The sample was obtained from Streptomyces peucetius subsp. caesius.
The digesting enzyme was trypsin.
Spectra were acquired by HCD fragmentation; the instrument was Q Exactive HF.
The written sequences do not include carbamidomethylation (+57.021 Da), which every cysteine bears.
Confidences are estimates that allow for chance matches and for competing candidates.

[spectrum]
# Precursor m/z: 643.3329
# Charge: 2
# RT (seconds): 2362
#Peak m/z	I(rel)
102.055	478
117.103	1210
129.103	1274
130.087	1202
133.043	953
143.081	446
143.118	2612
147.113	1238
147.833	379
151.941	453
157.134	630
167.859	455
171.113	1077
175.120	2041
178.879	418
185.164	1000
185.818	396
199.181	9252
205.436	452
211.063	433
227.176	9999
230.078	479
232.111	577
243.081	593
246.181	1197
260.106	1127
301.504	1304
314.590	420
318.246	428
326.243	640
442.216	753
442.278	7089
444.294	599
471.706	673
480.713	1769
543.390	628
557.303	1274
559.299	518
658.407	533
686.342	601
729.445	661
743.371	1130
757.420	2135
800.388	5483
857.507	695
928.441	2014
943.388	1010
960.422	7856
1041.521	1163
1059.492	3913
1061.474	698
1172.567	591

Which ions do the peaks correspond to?
- y1 +R, 175.120
- y4 +GPL, 442.278
- y5 +D, 557.303
- y6 +E, 686.342
- y7 +G, 743.371
- y8 +G, 800.388
- y9 +C, 960.422
- y9++, 480.713
- y10 +V, 1059.492
- y11 +L, 1172.567
- b2 +LL, 227.176
- b3 +V, 326.243
- y9-NH3, 943.388
- y9-H2O++, 471.706
- a2, 199.181
- int VC-CO, 232.111
- int VC, 260.106
- imm. E, 102.055
- imm. C(cam), 133.043

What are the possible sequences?
LLVCGGEDGPLR (prob. 0.99)

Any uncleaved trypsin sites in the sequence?
Zero.

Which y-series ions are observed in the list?
y1, y4, y5, y6, y7, y8, y9, y10 and y11.

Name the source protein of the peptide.
Helix-turn-helix domain-containing protein (OGH68_12710, A0ABY6I5Z3), residues 57 to 68.